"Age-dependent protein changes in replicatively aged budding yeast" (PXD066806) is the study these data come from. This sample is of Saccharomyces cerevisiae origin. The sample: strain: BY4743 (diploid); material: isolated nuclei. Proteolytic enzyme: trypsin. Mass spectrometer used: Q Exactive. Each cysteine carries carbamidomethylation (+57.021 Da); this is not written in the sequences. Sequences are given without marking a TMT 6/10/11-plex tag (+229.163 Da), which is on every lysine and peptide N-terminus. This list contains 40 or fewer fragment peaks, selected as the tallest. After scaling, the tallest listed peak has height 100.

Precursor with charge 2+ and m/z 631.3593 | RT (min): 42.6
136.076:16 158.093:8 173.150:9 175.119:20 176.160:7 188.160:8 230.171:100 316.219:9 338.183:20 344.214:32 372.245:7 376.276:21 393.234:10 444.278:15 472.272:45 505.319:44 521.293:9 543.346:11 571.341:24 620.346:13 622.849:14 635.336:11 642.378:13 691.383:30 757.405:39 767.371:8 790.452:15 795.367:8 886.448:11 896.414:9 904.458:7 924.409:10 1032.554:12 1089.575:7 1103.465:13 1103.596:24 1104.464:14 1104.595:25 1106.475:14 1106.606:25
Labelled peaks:
y1 +K	376.276
y2 +E	505.319
y3 +D	620.346
y4 +A	691.383
y5 +V	790.452
b1 +N	344.214
b2 +Q	472.272
b3 +V	571.341
b4 +A	642.378
b5 +D	757.405
b6 +E	886.448
a1	316.219
a2	444.278
a3	543.346
p-NH3^2	622.849
whole tag	230.171
Possible peptides: {"NQVADEK": 0.99}
Molecular formula: C48[13C]8H94N12[15N]2O18; Monoisotopic mass: 1260.7080 Da; Precursor error: -3.1 ppm; Measured neutral mass: 1260.704 Da; Specificity: one end was not made by the enzyme